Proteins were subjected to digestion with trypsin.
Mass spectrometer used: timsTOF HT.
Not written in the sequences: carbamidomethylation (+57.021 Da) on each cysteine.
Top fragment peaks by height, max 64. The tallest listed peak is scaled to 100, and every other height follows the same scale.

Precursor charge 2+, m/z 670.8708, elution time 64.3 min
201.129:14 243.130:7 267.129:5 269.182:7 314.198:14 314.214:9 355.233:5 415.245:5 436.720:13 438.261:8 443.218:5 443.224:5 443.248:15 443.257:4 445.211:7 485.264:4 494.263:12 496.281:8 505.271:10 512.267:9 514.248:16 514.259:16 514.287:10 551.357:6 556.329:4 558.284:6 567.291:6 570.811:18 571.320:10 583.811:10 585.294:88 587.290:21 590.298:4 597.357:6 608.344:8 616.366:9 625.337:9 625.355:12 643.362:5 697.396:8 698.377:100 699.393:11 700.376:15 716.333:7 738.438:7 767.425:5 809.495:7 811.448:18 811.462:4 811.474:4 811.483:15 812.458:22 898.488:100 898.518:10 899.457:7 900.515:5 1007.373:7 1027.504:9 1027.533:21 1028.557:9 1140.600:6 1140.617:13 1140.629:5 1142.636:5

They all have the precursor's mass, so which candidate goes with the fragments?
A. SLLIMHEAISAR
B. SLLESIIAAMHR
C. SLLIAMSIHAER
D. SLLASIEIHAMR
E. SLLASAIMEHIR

B fits best. Count of matched b and y ions: 5 for A, 14 for B, 7 for C, 6 for D and 5 for E.

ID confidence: 0.99
Peak assignments: b3 at 314.214, y3 at 443.218, b4 at 443.248, y9-H2O²⁺ at 505.271, b5-H2O at 512.267, y4 at 514.259, y10²⁺ at 570.811, b11²⁺ at 583.811, y5 at 585.294, b6-H2O at 625.355, b6 at 643.362, y6 at 698.377, b7-H2O at 738.438, y7 at 811.462, y8 at 898.488, b9 at 898.518, y9 at 1027.533, y10 at 1140.617